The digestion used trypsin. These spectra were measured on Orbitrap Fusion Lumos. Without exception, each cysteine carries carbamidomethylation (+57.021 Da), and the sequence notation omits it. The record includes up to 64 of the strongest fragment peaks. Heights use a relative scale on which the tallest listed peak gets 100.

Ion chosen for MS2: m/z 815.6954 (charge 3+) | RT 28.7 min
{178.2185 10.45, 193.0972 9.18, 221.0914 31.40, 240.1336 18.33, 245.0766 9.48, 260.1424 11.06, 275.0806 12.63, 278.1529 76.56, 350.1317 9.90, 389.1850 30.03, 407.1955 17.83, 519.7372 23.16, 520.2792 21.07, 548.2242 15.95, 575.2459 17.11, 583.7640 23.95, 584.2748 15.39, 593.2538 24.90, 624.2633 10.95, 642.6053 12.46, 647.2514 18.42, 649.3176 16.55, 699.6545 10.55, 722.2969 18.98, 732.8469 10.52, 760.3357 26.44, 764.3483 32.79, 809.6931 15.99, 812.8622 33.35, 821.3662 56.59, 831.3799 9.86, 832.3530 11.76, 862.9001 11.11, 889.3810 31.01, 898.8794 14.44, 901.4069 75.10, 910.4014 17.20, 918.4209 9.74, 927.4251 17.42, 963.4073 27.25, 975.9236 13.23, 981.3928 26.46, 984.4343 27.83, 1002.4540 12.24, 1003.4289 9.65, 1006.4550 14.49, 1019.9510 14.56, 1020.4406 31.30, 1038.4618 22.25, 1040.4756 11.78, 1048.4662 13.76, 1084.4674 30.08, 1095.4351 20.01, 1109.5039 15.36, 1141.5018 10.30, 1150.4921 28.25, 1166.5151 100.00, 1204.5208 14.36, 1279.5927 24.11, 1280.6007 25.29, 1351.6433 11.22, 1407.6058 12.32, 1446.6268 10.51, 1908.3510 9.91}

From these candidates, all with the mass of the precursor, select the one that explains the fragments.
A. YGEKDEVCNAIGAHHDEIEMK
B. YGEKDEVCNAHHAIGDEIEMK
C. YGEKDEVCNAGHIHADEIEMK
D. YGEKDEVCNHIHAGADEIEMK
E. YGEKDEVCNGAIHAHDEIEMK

Selected: A, YGEKDEVCNAIGAHHDEIEMK.

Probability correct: 99%
Peak annotations:
- a2, 193.0972
- b2, 221.0914
- internal-DE, 245.0766
- y2-H2O, 260.1424
- internal-CN, 275.0806
- y2, 278.1529
- b3, 350.1317
- y3-H2O, 389.1850
- y3, 407.1955
- y8^2+, 519.7372
- y4, 520.2792
- b9^2+, 548.2242
- b5-H2O, 575.2459
- y10^2+, 583.7640
- b5, 593.2538
- y5, 649.3176
- b6, 722.2969
- y13^2+, 732.8469
- y6, 764.3483
- p-H2O^3+, 809.6931
- y14^2+, 812.8622
- b7, 821.3662
- b15-H2O^2+, 832.3530
- b16^2+, 898.8794
- y7, 901.4069
- b17^2+, 963.4073
- y17-NH3^2+, 975.9236
- b8, 981.3928
- y17^2+, 984.4343
- b18^2+, 1019.9510
- y8-H2O, 1020.4406
- y8, 1038.4618
- y18^2+, 1048.4662
- b19^2+, 1084.4674
- b9, 1095.4351
- y9, 1109.5039
- y20^2+, 1141.5018
- y10, 1166.5151
- y11, 1279.5927
- y11 13C, 1280.6007
- b13, 1407.6058